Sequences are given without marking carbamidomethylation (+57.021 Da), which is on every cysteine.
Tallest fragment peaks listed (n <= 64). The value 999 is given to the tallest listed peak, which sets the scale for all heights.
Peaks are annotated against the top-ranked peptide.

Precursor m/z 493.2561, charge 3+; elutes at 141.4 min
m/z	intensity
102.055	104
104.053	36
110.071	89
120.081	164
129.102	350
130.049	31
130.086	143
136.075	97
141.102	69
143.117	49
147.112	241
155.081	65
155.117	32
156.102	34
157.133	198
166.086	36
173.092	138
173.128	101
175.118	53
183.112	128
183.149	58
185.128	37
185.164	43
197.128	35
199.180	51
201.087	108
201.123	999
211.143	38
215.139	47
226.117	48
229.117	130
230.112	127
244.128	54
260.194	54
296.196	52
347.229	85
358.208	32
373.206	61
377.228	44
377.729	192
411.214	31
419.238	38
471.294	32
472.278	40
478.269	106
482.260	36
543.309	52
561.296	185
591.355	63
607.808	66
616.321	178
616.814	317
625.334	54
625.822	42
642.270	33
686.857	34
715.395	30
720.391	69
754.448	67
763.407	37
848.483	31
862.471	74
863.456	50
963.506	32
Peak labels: 147.112 = y1 | 260.194 = y2 | 347.229 = y3 | 478.269 = y4 | 591.355 = y5 | 720.391 = y6 | 848.483 = y7 | 963.506 = y8 | 482.260 = y8^2 | 561.296 = y10^2 | 625.334 = y11^2 | 229.117 = b2 | 129.102 = y1-18 | 130.086 = y1-17 | 616.321 = y11-18^2 | 616.814 = y11-17^2 | 201.123 = a2 | 244.128 = DK internal | 102.055 = imm. E | 104.053 = imm. M
Suggested sequence: DLQSADKEIMSLK
Certainty: almost certain, 99%
Close rivals: none
Calculated mass: 1476.7494 Da
Intensity explained: 53%
Bond coverage: 10 of 12
From protein: E3 ubiquitin-protein ligase TRAIP (TRAIP, Q9BWF2)
Position in protein: 256-268

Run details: Material from Homo sapiens was analysed. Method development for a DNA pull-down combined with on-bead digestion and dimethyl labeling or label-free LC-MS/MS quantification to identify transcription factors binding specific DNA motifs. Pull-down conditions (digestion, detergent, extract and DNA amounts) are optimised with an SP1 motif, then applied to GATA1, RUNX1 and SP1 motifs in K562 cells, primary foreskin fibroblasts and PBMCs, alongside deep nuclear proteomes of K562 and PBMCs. Recorded for this sample: strain: K562; treatment: none (nuclear proteome); extract: nuclear extract, FASP digest; method: label-free, SAX fractionation; fraction: SAX pH 8. The peptides result from digestion with trypsin. The fragments were produced by HCD.